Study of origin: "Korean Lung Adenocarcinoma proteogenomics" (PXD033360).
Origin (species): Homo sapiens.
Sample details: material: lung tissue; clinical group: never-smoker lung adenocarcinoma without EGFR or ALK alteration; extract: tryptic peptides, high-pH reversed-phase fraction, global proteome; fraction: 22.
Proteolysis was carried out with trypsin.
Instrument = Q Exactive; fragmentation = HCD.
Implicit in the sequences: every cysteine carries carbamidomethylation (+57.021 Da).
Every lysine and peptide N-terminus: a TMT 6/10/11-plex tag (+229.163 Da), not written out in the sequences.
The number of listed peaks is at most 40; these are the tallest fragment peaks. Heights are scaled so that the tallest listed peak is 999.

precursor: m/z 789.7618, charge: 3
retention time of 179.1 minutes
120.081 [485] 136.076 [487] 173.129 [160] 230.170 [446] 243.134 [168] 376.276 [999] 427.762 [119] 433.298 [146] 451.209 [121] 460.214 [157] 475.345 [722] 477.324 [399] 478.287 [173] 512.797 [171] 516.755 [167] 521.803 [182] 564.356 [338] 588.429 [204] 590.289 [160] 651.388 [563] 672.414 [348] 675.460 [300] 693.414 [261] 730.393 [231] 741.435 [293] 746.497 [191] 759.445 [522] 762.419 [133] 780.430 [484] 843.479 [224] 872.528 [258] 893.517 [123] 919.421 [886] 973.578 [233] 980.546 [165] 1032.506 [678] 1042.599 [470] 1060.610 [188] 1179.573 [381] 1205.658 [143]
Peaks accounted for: 376.28 [y1], 475.35 [y2], 588.43 [y3], 675.46 [y4], 746.50 [y5], 919.42 [b6], 1032.51 [b7], 1179.57 [b8], 120.08 [imm(F)], 230.17 [tag ion]
Likeliest peptide: ETNTEDLFLEEAASLVK
Estimated confidence: 99%
PTMs: only the fixed ones | Elemental formula: C99[13C]8H173N21[15N]2O36 | Precursor mass error: +0.6 ppm | Explained intensity: 41% | Bond coverage: 8 of 16 | Neutral mass: 2366.264 Da | Stretches of unproven order: E1-D6, L9-A12